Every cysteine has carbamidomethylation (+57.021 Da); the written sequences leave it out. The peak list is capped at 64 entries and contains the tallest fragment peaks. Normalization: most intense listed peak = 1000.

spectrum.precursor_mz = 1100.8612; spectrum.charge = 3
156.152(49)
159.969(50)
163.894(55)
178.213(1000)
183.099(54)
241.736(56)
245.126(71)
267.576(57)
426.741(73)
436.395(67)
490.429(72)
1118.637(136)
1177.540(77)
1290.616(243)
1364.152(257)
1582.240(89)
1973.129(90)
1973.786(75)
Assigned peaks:
mz,ion
1118.637,y9
1177.540,y19²⁺
1290.616,y21²⁺ +PE
1364.152,y22²⁺ +F
Possible peptides:
#1 TDPFIFPECPHVYFCGNTPSFGSK[+114.0429]IIR [0.60]
#2 something unlisted [0.40]
Measured neutral mass: 3299.562 Da

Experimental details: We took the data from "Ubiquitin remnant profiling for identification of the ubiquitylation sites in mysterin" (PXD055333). The sample comes from Homo sapiens. Recorded for this sample: strain: HEK293T; material: cells; genotype: mysterin RZ finger mutant (H4509A) overexpression; extract: K-ε-GG ubiquitin remnant peptide enrichment. Digested with trypsin. The peptide ions were fragmented by HCD; the mass spectrometer was Orbitrap Fusion Lumos.